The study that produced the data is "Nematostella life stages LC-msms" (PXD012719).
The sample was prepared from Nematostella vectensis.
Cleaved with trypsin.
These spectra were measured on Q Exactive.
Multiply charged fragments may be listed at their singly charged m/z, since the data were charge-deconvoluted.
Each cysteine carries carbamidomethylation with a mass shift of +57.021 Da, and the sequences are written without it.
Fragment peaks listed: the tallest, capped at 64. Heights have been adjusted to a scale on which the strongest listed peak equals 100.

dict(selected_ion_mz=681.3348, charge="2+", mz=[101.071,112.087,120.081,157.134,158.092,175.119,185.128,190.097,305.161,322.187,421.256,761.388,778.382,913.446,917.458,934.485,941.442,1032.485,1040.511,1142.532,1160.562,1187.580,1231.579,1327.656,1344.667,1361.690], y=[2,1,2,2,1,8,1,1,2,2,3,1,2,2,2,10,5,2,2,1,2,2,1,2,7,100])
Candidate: QNLNMSAPIMSR (prob. 60%)
Neutral mass: 1360.655 Da
Peak identities:
175.119 y1
761.388 y7
158.092 y1-NH3
101.071 a1
112.087 immonium R-NH3